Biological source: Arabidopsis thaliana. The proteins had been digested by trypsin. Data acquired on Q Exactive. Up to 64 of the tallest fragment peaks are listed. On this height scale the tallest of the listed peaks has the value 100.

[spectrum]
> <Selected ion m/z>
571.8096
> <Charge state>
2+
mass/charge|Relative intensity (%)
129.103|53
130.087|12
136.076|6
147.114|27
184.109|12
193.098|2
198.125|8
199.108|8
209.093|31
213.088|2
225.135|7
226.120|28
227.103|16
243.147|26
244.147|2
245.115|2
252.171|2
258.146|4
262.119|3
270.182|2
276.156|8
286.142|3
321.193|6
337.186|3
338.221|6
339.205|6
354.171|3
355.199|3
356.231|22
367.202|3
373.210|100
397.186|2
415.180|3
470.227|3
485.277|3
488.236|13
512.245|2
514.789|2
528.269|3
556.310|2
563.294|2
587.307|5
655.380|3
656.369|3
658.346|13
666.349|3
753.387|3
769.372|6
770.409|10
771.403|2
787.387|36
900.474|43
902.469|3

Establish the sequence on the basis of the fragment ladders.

The precursor, m/z 571.8096 with charge state 2+, has neutral mass 1141.605 Da.

Here is the y series, read from the C-terminus and starting from water plus a proton (19.018):
y1 147.114: +128.096 = K
y2 276.156: +129.042 = E
y3 373.210: +97.054 = P
y4 488.236: +115.026 = D
y5 587.307: +99.071 = V
y6 658.346: +71.039 = A
y7 787.387: +129.041 = E
y8 900.474: +113.087 = L/I
What remains between the final y ion and the whole peptide (MH+)? 242.14 = a gap that could be E + L/I, or K + N

The b ions, taken from the N-terminus, build up from a proton (1.007):
b2 243.147: +242.140 = a gap that could be E + L/I, or K + N
b3 356.231: +113.084 = L/I
b4 485.277: +129.046 = E
b5 556.310: +71.033 = A
b6 655.380: +99.070 = V
b7 770.409: +115.029 = D
Taking water and the last b ion from MH+ leaves 354.19 = an unassigned stretch

These singly charged ions give only part of the sequence: [242.140 Da]LEAVDPEK. Mass does not tell L from I, so L stands for either.

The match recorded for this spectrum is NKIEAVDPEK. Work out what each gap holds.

242.140 Da is NK, whose residues add up to 242.138.
Its calculated mass is 1141.598 Da, and the precursor gives 1141.605.

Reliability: 99%
Matched peaks:
m/z 373.210: y3
m/z 129.103: y1-18
m/z 900.474: y8
m/z 787.387: y7
m/z 209.093: internal PE-18
m/z 226.120: b2-17
m/z 147.114: y1
m/z 243.147: b2
m/z 356.231: b3
m/z 227.103: internal PE
m/z 488.236: y4
m/z 658.346: y6
m/z 130.087: y1-17
m/z 770.409: b7
m/z 276.156: y2
m/z 199.108: internal PE-28
m/z 225.135: b2-18
m/z 339.205: b3-17
m/z 769.372: y7-18
m/z 338.221: b3-18
m/z 587.307: y5
m/z 258.146: y2-18
m/z 485.277: b4
m/z 470.227: y4-18
m/z 753.387: b7-17
m/z 286.142: internal AVD
m/z 655.380: b6
m/z 355.199: y3-18
m/z 514.789: y9^2
m/z 213.088: internal DP
m/z 563.294: precursor-17^2
m/z 556.310: b5